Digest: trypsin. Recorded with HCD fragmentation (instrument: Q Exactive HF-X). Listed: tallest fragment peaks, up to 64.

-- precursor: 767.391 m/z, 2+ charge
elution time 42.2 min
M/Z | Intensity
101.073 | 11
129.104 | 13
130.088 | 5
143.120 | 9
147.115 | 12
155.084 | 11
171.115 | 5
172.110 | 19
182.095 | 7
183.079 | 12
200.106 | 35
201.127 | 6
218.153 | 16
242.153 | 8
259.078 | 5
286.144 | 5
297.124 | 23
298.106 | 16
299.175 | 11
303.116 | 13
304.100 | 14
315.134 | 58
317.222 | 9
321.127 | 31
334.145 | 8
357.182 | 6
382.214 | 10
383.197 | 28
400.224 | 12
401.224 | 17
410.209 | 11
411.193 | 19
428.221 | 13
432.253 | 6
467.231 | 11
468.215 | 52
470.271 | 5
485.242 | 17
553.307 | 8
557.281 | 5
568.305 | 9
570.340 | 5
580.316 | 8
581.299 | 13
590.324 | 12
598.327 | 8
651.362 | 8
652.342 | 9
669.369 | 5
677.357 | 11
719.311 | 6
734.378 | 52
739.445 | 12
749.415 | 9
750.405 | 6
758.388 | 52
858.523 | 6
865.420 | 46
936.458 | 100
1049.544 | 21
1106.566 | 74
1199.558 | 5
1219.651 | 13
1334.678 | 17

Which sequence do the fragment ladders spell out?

At charge 2+, a precursor m/z of 767.391 gives a neutral mass of 1532.767 Da.

y fragments, read from the C-terminus, starting with one water and one proton (19.018):
y1 147.115: +128.097 = K
y2 218.153: +71.038 = A
y3 317.222: +99.069 = V
y4 432.253: +115.031 = D
y6 590.324: +158.071 = a gap that fits A + S, or G + T (order open)
y7 677.357: +87.033 = S
y8 734.378: +57.021 = G
y9 865.420: +131.042 = M
y10 936.458: +71.038 = A
y11 1049.544: +113.086 = L/I
y12 1106.566: +57.022 = G
y13 1219.651: +113.085 = L/I
y14 1334.678: +115.027 = D
Interval from the last y ion to the full peptide (MH+): 199.10 = a gap that fits A + Q (order open)

Here is the b series, read from the N-terminus and starting from a proton (1.007):
b2 200.106: +199.099 = a gap that fits A + Q (order open)
b3 315.134: +115.028 = D
b4 428.221: +113.087 = L/I
b5 485.242: +57.021 = G
b6 598.327: +113.085 = L/I
b7 669.369: +71.042 = A

What the steps support is [199.099]DLGLAMGS[158.071]DVAK; they leave the rest open. Each L may be isoleucine.

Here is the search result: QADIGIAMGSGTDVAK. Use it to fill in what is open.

Gap 199.099 -> QA (199.096)
Gap 158.071 -> GT (158.069)
Total: 1532.750 Da calculated, 1532.767 Da from the precursor.

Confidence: confident, 99%
Assignments: 101.073 is a(1); 129.104 is y(1)-H2O; 130.088 is y(1)-NH3; 143.120 is internal IG-CO; 147.115 is y(1); 171.115 is internal IG; 172.110 is a(2); 182.095 is b(2)-H2O; 183.079 is b(2)-NH3; 200.106 is b(2); 201.127 is y(2)-NH3; 218.153 is y(2); 242.153 is internal GIA; 286.144 is internal DIG; 297.124 is b(3)-H2O; 298.106 is b(3)-NH3; 315.134 is b(3); 317.222 is y(3); 357.182 is internal ADIG; 400.224 is a(4); 410.209 is b(4)-H2O; 411.193 is b(4)-NH3; 428.221 is b(4); 432.253 is y(4); 467.231 is b(5)-H2O; 468.215 is b(5)-NH3; 485.242 is b(5); 580.316 is b(6)-H2O; 581.299 is b(6)-NH3; 590.324 is y(6); 598.327 is b(6); 652.342 is b(7)-NH3; 669.369 is b(7); 677.357 is y(7); 734.378 is y(8); 758.388 is precursor-H2O^2+; 865.420 is y(9); 936.458 is y(10); 1049.544 is y(11); 1106.566 is y(12); 1199.558 is b(13)-H2O; 1219.651 is y(13); 1334.678 is y(14)